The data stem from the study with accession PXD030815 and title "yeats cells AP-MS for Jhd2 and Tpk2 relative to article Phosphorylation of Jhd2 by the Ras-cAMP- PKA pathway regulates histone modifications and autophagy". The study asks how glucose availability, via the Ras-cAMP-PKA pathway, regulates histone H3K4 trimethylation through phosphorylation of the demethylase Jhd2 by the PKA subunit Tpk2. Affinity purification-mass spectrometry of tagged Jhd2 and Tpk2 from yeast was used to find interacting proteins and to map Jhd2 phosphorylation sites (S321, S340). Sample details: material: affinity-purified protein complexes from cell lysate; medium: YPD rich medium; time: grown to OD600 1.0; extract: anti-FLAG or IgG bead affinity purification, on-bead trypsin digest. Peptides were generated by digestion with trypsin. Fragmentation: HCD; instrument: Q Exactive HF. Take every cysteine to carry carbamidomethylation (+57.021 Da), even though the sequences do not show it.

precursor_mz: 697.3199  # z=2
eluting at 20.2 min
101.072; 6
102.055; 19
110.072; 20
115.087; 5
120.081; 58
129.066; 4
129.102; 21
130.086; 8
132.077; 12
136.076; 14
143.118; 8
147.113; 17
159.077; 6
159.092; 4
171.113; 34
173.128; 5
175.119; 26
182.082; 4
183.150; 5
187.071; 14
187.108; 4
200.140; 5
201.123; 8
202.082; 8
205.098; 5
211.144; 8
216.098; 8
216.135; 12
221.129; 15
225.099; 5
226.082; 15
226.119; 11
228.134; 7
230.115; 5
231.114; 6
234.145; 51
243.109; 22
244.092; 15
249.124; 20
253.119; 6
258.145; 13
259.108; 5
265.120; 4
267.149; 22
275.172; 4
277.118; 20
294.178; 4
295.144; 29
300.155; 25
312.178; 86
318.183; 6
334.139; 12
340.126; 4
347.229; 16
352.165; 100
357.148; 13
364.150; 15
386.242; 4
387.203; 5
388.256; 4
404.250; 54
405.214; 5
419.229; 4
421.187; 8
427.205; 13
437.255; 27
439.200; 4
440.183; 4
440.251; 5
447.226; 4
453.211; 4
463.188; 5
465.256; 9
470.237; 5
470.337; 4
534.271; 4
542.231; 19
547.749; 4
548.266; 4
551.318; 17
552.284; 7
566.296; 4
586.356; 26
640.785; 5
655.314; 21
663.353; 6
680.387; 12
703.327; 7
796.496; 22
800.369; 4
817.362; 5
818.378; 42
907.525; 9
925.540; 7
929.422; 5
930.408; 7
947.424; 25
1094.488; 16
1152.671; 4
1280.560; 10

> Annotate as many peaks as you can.
  175.119 y(1) +R
  312.178 y(2) +H
  427.205 y(3) +D
  542.231 y(4) +D
  655.314 y(5) +I
  818.378 y(6) +Y
  947.424 y(7) +E
  1094.488 y(8) +F
  547.749 y(8) 2+
  1280.560 y(10) +GE
  640.785 y(10) 2+
  171.113 b(2) +IG
  300.155 b(3) +E
  447.226 b(4) +F
  800.369 y(6)-H2O
  143.118 a(2)
  419.229 a(4)
  334.139 GEF internal
  440.183 FEY internal
  102.055 imm E
  110.072 imm H
  120.081 imm F
  136.076 imm Y

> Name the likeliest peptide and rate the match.
IGEFEYIDDHR
How sure: 99%

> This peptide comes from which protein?
Small ribosomal subunit protein uS8A (RPS22A, P0C0W1), residues 47 to 57; number of other genes with the same peptide: 1.

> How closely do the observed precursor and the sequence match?
m/z (calc) = 697.3228; error = -4.1 ppm.